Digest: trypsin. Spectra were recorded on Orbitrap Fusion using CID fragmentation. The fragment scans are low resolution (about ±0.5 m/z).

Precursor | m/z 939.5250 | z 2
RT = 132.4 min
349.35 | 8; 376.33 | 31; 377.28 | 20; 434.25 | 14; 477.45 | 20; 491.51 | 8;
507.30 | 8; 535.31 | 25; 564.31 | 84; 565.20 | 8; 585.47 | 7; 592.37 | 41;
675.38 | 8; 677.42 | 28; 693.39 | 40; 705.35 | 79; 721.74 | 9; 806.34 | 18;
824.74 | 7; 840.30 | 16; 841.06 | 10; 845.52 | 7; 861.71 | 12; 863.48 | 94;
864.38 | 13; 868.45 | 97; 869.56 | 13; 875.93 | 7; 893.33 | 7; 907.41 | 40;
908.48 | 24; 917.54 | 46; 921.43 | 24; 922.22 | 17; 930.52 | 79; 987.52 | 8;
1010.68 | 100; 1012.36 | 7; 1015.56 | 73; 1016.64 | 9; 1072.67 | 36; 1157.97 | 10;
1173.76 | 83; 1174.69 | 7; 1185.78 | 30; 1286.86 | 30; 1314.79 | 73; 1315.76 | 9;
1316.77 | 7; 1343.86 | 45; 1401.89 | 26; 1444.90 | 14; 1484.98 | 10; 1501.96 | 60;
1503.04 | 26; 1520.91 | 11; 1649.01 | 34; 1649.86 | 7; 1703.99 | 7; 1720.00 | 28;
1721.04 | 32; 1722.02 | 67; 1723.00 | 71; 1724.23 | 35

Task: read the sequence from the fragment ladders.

Since the precursor at m/z 939.5250 has charge 2+, its neutral mass is 1877.035 Da.

Series: y; read from: C-terminus; start: water plus a proton (19.018):
y1 376.33: +357.31 = K(+229.16)
y2 477.45: +101.12 = T
y3 564.31: +86.86 = S
y4 693.39: +129.08 = E
y5 806.34: +112.95 = L/I
y6 863.48: +57.14 = G
y7 1010.68: +147.20 = F
y8 1173.76: +163.08 = Y
y9 1286.86: +113.10 = L/I
y10 1343.86: +57.00 = G
y11 1444.90: +101.04 = T
y12 1501.96: +57.06 = G
Gap from the last y ion to MH+: 376.08 = F with the terminal +229.16

b ions: N-terminus first, starting mass one proton (1.007):
b2 434.25: +433.24 = tentatively F + G, or G + M(+15.99), after taking off the terminal +229.16, order unknown
b3 535.31: +101.06 = T
b4 592.37: +57.06 = G
b5 705.35: +112.98 = L/I
b6 868.45: +163.10 = Y
b7 1015.56: +147.11 = F
b8 1072.67: +57.11 = G
b9 1185.78: +113.11 = L/I
b10 1314.79: +129.01 = E
b11 1401.89: +87.10 = S
Gap from the last b ion to MH+ - H2O: 458.14 = tentatively K(+229.16) + T, order unknown

Sequence matched: [+229.1629]-FGTGLYFGLESTK[+229.1629] (theoretical mass 1877.034 Da). The steps do not tell L from I, so the letters chosen there are not shown by the ladders.

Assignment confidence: 99%
Assigned peaks: a1 349.35, y1 376.33, b2 434.25, y2 477.45, a3 507.30, b3 535.31, y3 564.31, y3+i 565.20, b4 592.37, y4-H2O 675.38, a5 677.42, y4 693.39, b5 705.35, y5 806.34, y6-H2O 845.52, y6 863.48, y6+i 864.38, b6 868.45, b6+i 869.56, precursor-H2O^2 930.52, a7 987.52, y7 1010.68, b7 1015.56, b7+i 1016.64, b8 1072.67, y8 1173.76, y8+i 1174.69, b9 1185.78, y9 1286.86, b10 1314.79, b10+i 1315.76, y10 1343.86, b11 1401.89, y11 1444.90, b12-H2O or y12-NH3 1484.98, y12 1501.96, y12+i 1503.04